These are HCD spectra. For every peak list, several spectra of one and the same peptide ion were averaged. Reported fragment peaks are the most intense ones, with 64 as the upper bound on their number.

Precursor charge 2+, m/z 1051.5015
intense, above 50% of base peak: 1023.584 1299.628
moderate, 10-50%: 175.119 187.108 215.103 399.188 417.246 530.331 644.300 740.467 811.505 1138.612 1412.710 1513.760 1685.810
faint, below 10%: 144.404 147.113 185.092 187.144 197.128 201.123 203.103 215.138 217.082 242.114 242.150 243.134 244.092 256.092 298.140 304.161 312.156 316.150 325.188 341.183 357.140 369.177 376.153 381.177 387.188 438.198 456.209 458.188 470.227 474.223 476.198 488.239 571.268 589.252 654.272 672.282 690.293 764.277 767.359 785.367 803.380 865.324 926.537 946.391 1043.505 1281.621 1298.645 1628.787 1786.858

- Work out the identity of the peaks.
  y1 = 175.119 | y2 = 304.161 | y3 = 417.246 | y4 = 530.331 | y6 = 740.467 | y7 = 811.505 | y8 = 926.537 | y9 = 1023.584 | y10 = 1138.612 | y11 = 1299.628 | y12 = 1412.710 | y13 = 1513.760 | y14 = 1628.787 | y16 = 1786.858 | b2 = 215.103 | b3 = 316.150 | b5 = 474.223 | b6 = 589.252 | b7 = 690.293 | b8 = 803.380 | y11-H2O = 1281.621 | b3-H2O = 298.140 | b4-H2O = 399.188 | b5-H2O = 456.209 | b7-H2O = 672.282 | b8-H2O = 785.367 | b9-H2O = 946.391 | a2 = 187.108 | int TT-H2O = 185.092 | int TL-CO = 187.144 | int TL-H2O = 197.128 | int VT = 201.123 | int TT = 203.103 | int TL = 215.138 | int DT = 217.082 | int LE = 243.134 | int TLC[+58.0055] = 376.153 | int PDAP = 381.177 | int GDTL = 387.188

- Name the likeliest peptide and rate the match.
  DVTTGDTLC[+58.0055]DPDAPIILER
Match confidence: almost certain

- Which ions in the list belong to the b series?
  b2, b3, b5, b6, b7 and b8.